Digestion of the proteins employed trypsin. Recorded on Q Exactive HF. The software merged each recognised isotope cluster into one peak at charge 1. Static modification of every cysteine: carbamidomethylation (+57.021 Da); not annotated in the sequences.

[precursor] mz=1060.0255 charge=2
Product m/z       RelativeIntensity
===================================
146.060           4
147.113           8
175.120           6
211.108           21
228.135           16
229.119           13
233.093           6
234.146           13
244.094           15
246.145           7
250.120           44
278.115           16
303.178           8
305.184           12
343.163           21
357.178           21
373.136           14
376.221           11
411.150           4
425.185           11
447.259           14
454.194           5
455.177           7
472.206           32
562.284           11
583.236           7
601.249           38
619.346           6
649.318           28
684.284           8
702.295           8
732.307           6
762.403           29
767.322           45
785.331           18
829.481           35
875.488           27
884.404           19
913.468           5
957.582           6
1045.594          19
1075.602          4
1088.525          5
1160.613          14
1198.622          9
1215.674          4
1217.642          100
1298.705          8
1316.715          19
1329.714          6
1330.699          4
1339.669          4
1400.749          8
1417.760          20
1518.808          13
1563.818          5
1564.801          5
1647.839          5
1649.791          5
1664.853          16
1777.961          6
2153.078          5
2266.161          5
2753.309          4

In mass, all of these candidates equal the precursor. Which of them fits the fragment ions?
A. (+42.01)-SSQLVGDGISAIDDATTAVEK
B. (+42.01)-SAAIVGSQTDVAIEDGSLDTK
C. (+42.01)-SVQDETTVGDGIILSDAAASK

Option C, (+42.01)-SVQDETTVGDGIILSDAAASK.

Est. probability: 99%
Fragment annotation:
* 147.113 = y1
* 211.108 = b2-H2O
* 228.135 = int VQ
* 229.119 = b2
* 234.146 = y2
* 244.094 = int QD
* 305.184 = y3
* 343.163 = int VQD
* 357.178 = b3
* 373.136 = int QDE
* 376.221 = y4
* 447.259 = y5
* 454.194 = b4-H2O
* 455.177 = b4-NH3
* 472.206 = b4
* 562.284 = y6
* 583.236 = b5-H2O
* 601.249 = b5
* 649.318 = y7
* 684.284 = b6-H2O
* 702.295 = b6
* 762.403 = y8
* 785.331 = b7-H2O
* 875.488 = y9
* 884.404 = b8-H2O
* 1045.594 = y11
* 1160.613 = y12
* 1217.642 = y13
* 1298.705 = y14-H2O
* 1316.715 = y14
* 1417.760 = y15
* 1518.808 = y16
* 1647.839 = y17